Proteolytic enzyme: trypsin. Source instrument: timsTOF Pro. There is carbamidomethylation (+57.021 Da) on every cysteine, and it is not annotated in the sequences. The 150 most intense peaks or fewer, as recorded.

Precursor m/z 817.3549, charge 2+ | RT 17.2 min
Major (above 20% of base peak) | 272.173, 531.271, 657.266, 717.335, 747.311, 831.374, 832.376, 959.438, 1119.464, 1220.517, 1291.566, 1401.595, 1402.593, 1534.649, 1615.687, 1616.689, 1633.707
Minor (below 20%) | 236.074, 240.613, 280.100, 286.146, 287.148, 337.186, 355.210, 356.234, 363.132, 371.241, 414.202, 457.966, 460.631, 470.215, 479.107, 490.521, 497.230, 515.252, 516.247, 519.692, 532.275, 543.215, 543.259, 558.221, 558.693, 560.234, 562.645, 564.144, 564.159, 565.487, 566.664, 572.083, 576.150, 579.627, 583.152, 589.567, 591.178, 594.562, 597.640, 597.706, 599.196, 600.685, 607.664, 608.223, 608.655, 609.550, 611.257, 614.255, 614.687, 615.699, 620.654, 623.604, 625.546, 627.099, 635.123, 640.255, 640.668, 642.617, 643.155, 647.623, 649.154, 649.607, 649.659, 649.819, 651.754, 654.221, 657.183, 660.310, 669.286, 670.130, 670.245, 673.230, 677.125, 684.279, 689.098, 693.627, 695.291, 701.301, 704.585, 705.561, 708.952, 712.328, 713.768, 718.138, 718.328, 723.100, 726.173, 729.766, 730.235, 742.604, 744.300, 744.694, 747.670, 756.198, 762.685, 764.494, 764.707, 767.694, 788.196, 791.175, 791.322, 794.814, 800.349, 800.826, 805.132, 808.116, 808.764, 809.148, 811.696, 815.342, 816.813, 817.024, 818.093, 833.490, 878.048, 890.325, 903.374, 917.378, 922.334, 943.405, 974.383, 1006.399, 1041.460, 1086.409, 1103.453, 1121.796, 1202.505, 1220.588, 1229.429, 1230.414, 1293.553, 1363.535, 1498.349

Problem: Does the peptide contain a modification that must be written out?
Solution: No reportable modification.

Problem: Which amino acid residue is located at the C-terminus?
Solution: It is arginine (R).

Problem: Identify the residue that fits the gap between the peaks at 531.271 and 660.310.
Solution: The separation is 129.039, consistent with glutamate (E) at residue mass 129.043.

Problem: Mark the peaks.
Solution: y2 = 272.173 | y3 = 371.241 | b4 = 414.202 | b5-18 = 497.230 | b5 = 515.252 | y4 = 531.271 | y4 M+1 = 532.275 | y9^2 = 560.234 | b6-18 = 657.266 | y5 = 660.310 | y12-18^2 = 701.301 | y6 = 717.335 | y7 = 831.374 | y7 M+1 = 832.376 | b8 = 917.378 | y8 = 959.438 | b9 = 974.383 | b10-17 = 1086.409 | b10 = 1103.453 | y9 = 1119.464 | y10-18 = 1202.505 | y10 = 1220.517 | y11 = 1291.566 | y12-18 = 1401.595 | y12-18 M+1 = 1402.593 | y13 = 1534.649 | prec = 1633.707

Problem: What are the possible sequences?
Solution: VDQATCQNGECVPR
Conf.: very high, 99%